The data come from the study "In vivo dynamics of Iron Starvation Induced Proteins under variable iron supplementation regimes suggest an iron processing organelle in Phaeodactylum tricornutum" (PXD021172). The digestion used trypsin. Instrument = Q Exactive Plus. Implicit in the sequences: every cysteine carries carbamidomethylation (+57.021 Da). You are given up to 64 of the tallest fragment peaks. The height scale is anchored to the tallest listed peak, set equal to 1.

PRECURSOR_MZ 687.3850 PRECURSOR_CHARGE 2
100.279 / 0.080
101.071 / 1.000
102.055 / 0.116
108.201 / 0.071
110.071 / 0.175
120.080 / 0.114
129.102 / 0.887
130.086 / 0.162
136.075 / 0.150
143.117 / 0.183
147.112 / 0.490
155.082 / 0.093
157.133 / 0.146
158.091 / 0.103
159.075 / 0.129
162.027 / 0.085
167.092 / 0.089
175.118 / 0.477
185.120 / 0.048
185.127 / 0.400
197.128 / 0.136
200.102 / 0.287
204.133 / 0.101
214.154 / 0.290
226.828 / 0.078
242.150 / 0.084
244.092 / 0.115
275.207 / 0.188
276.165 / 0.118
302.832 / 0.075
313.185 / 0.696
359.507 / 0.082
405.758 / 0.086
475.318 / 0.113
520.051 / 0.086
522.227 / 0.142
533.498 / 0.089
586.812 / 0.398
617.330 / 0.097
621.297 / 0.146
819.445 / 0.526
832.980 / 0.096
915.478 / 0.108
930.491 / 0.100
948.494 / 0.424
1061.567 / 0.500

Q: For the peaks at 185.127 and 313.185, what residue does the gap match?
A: Gap 128.058: glutamine (Q), residue mass 128.059.

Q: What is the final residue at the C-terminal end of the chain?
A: That is lysine (K).

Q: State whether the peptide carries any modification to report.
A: Modifications to report: none.

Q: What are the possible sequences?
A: LAQLEGSAESIKK (confidence 99%)

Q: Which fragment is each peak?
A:
  101.071 Imm-Q
  102.055 Imm-E
  129.102 y1-H2O
  130.086 y1-NH3
  147.112 y1
  157.133 a2
  159.075 int SA
  185.127 b2
  200.102 int AQ
  214.154 int QL-CO
  242.150 int QL
  275.207 y2
  313.185 b3
  475.318 y4
  586.812 y11-NH3^2
  819.445 y8
  930.491 y9-H2O
  948.494 y9
  1061.567 y10

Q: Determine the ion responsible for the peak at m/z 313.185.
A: Ion b3 is the peak at m/z 313.185: the first 3 residues (LAQ), charge 1+.

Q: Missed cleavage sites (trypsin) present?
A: 1 altogether: after K12.

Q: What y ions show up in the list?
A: y1, y2, y4, y8, y9 and y10.